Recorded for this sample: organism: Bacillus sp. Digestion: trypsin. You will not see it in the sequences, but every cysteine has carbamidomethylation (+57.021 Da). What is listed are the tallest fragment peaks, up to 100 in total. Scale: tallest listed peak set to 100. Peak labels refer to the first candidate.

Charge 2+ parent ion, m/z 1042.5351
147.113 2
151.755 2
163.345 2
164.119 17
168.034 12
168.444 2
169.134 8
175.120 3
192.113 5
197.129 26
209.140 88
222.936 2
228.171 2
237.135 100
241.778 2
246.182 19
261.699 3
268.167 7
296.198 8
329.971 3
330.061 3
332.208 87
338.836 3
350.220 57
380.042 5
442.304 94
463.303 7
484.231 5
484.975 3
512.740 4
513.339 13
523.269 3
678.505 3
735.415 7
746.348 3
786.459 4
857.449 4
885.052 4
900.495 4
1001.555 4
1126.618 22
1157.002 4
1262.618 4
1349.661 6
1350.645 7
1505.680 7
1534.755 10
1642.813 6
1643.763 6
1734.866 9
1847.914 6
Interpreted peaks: 147.113: y1, 246.182: y2, 442.304: y4, 513.339: y5, 786.459: y7, 900.495: y8, 1001.555: y9, 1262.618: y11, 1349.661: y12, 1534.755: y14, 1734.866: y16, 1847.914: y17, 237.135: b2, 350.220: b3, 463.303: b4, 735.415: b7, 228.171: y2-H2O, 332.208: b3-H2O, 209.140: a2, 169.134: int(PV-CO), 197.129: int(PV), 268.167: int(APV), 296.198: int(PVV)
Matches: {"HVIISNASCTTNCLAPVVK": 0.99}
Molecular formula: C88H150N26O28S2
Monoisotopic mass: 2083.0554 Da
Mass error: +0.1 ppm
Neutral mass: 2083.056 Da
Order taken from the database: H1-V2, N6-A7, C9-T10, C13-L14, P16-V17